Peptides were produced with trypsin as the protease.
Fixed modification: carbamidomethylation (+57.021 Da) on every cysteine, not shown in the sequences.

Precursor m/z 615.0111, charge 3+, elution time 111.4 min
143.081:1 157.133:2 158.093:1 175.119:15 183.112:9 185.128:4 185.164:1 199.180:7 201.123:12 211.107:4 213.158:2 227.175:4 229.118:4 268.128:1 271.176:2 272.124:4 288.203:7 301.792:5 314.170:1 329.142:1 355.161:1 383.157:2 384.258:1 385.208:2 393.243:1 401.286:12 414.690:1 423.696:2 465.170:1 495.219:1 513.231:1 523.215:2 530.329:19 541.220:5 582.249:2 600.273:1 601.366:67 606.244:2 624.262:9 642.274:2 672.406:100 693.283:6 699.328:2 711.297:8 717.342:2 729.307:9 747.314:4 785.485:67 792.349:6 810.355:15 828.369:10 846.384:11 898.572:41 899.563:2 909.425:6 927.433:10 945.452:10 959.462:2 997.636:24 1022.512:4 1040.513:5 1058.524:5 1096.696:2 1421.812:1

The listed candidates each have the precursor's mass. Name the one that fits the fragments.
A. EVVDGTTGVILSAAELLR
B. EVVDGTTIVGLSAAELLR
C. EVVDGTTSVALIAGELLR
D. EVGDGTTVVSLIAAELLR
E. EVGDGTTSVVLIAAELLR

E, that is, EVGDGTTSVVLIAAELLR. b and y ion matches: 7 for A, 7 for B, 7 for C, 12 for D and 14 for E.

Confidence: 99%
Interpreted peaks: {"175.119": "y1", "288.203": "y2", "401.286": "y3", "530.329": "y4", "601.366": "y5", "672.406": "y6", "785.485": "y7", "393.243": "y7²⁺", "898.572": "y8", "997.636": "y9", "229.118": "b2", "747.314": "b8", "846.384": "b9", "945.452": "b10", "158.093": "y1-NH3", "271.176": "y2-NH3", "384.258": "y3-NH3", "211.107": "b2-H2O", "268.128": "b3-H2O", "383.157": "b4-H2O", "541.220": "b6-H2O", "642.274": "b7-H2O", "729.307": "b8-H2O", "828.369": "b9-H2O", "927.433": "b10-H2O", "201.123": "a2", "143.081": "int AA", "157.133": "int IA-CO", "185.128": "int IA", "185.164": "int VL-CO", "199.180": "int LI-CO", "213.158": "int VL", "227.175": "int LI", "272.124": "int VGD", "314.170": "int AEL", "329.142": "int VGDG", "385.208": "int IAAE"}